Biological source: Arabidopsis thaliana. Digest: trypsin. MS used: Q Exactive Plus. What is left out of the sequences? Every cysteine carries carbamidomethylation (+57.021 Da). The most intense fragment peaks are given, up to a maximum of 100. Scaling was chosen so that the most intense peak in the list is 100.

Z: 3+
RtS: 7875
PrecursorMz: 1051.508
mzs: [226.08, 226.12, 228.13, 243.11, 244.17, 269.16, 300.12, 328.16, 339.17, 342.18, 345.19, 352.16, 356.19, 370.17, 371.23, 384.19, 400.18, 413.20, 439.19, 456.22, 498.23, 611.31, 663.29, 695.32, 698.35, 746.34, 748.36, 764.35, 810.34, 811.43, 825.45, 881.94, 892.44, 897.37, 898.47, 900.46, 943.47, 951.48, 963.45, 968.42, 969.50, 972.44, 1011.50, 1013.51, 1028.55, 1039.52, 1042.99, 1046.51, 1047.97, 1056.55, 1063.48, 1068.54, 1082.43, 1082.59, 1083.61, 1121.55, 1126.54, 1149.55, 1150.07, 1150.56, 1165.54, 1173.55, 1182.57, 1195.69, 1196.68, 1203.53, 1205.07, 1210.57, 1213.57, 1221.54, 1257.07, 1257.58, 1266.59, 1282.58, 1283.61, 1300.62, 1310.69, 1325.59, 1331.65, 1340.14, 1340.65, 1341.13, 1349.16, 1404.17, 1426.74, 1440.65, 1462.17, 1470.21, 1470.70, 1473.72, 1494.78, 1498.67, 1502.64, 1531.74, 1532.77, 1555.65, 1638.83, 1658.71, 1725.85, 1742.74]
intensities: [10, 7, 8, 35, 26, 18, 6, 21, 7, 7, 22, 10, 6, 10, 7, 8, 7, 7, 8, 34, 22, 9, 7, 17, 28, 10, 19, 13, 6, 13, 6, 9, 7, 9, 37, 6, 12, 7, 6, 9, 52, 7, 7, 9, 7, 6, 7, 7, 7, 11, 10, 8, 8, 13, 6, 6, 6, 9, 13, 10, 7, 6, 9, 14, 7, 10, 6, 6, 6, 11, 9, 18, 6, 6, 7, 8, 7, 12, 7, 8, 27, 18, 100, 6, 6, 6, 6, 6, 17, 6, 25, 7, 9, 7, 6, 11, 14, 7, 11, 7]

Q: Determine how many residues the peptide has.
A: The peptide has 31 residues.

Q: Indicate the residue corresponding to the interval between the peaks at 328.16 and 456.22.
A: The gap is 128.06, which matches glutamine (Q), residue mass 128.06.

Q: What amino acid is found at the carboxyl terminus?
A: Leucine or isoleucine (L/I).

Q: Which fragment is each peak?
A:
269.16	y2 +HL
384.19	y3 +D
498.23	y4 +N
611.31	y5 +I
698.35	y6 +S
811.43	y7 +L
898.47	y8 +S
969.50	y9 +A
1082.59	y10 +L
1310.69	y12 +DL
1494.78	y14 +PS
1638.83	y16 +GS
1725.85	y17 +S
1149.55	y23++
1213.57	y24++ +Q
1300.62	y26++ +SS
1349.16	y27++ +P
1470.21	y29++ +NQ
328.16	b3 +NVN
456.22	b4 +Q
1658.71	b17
951.48	y9-H2O
1068.54	y21-H2O++
1205.07	y24-NH3++
1340.14	y27-H2O++
1340.65	y27-NH3++
1404.17	y28-H2O++
439.19	b4-NH3
226.12	internal QP
228.13	internal IN
243.11	internal NQ
300.12	internal PSD
342.18	internal VNQ
400.18	internal QPSS
413.20	internal PSDL

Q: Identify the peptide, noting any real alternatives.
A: NVNQPSSQGSEGNKSGSPSDLLASLSINDHL
Confidence: 99%

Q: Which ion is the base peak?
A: The ion y27++ accounts for m/z 1349.16: the last 27 residues (PSSQGSEGNKSGSPSDLLASLSINDHL), charge 2+.

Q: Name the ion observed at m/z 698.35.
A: You are looking at y6 at m/z 698.35, which corresponds to the last 6 residues (SINDHL), charge 1+.